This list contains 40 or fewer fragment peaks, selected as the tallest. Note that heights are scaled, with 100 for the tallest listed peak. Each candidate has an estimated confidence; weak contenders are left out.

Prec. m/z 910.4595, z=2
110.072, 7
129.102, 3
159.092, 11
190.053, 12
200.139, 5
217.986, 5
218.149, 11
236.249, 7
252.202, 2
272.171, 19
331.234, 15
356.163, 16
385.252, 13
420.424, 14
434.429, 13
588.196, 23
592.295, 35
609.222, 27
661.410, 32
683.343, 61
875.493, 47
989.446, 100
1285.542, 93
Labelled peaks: 218.15 = y2 +AK, 331.23 = y3 +L, 683.34 = y13++, 356.16 = b3 +C[Pyro-carbamidomethyl]VL, 592.30 = b5 +VH, 989.45 = b10, 129.10 = y1-H2O, 200.14 = y2-H2O, 110.07 = imm H, 159.09 = imm W
Peptide call: C[Pyro-carbamidomethyl]VLVHGGGPEINSWLAK (40%)
Neutral mass: 1818.904 Da

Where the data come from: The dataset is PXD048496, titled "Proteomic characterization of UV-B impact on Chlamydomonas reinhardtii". Taxonomy: Chlamydomonas reinhardtii. Experimental condition: material: cells, membrane-enriched pellet; treatment: control (UV-B blocked); time: 16 h; medium: High Salt Medium. The proteins had been digested by trypsin. Spectra were acquired on Q Exactive HF.